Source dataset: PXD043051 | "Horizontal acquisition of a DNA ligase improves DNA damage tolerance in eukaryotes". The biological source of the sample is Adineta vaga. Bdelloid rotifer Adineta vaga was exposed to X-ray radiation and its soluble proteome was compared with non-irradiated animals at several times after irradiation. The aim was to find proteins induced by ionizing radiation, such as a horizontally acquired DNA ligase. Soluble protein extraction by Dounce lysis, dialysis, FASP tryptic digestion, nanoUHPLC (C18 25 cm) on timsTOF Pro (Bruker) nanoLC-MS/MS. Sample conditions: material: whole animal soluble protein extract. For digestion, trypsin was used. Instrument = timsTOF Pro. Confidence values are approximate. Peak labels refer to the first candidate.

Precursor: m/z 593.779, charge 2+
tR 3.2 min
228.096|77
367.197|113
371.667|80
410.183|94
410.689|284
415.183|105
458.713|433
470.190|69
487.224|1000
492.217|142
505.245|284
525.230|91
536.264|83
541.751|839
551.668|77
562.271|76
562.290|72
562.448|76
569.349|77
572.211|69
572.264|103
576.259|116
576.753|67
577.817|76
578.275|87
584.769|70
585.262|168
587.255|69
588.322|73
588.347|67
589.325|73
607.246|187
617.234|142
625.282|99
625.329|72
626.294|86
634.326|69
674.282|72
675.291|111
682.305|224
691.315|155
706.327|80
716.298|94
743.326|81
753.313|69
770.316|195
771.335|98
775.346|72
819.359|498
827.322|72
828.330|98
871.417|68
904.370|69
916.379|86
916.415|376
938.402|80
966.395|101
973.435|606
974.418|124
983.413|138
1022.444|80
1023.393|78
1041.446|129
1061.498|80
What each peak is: [(367.197, "y(3)+"), (625.282, "y(5)+"), (682.305, "y(6)+"), (819.359, "y(7)+"), (410.183, "y(7)++"), (916.415, "y(8)+"), (458.713, "y(8)++"), (973.435, "y(9)+"), (487.224, "y(9)++"), (505.245, "b(5)+"), (562.271, "b(6)+"), (691.315, "b(7)+"), (410.689, "b(8)++"), (983.413, "b(9)+"), (492.217, "b(9)++"), (674.282, "b(7)-NH3+"), (966.395, "b(9)-NH3+"), (1022.444, "b(10)-H2O+"), (584.769, "p-H2O++"), (585.262, "p-NH3++")]
Sequence: NVGPHGEEYGK
Confidence: firm, 99%
Chemical formula: C51H75N15O18
Explained intensity: 52%
Bonds covered: 8 of 10
Order taken from the database: N1-V2, G10-K11